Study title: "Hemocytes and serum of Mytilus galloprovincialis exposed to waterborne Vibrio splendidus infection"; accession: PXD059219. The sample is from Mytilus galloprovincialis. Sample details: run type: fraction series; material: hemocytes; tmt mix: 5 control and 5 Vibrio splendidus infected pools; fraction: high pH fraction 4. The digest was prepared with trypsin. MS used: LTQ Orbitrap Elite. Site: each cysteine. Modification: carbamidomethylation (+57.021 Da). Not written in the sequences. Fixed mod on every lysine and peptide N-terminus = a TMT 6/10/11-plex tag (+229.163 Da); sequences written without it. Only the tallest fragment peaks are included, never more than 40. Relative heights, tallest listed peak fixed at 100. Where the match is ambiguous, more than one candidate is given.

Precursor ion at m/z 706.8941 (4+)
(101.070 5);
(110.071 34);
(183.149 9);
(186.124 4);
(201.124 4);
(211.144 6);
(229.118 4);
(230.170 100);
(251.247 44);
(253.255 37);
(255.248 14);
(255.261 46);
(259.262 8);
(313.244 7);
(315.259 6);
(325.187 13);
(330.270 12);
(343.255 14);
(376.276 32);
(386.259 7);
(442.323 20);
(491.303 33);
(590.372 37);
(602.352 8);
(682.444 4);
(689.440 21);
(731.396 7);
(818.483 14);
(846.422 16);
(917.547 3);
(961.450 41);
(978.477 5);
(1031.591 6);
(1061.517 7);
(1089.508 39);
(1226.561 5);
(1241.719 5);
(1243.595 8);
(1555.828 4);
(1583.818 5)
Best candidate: IVCEDDQHKPINVEVVDK
Estimated probability: 99%
Modifications: only the fixed ones | Calculated mass: 2823.5409 Da | Share of listed intensity explained: 72% | Backbone bonds with an ion: 16 of 17 | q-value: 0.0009 | Species: Mytilus galloprovincialis | Neutral mass: 2823.547 Da
Explained peaks: 101.070: imm. Q, 110.071: imm. H, 183.149: internal PI-CO, 201.124: internal VE-CO, 211.144: internal PI, 229.118: internal VE, 230.170: tag ion, 315.259: a1+, 325.187: internal PIN, 343.255: b1+, 376.276: y1+, 442.323: b2+, 491.303: y2+, 590.372: y3+, 602.352: b3+, 682.444: internal KPIN, 689.440: y4+, 731.396: b4+, 818.483: y5+, 846.422: b5+, 917.547: y6+, 961.450: b6+, 1031.591: y7+, 1061.517: a7+, 1089.508: b7+, 1226.561: b8+, 1241.719: y9+, 1555.828: a9+, 1583.818: b9+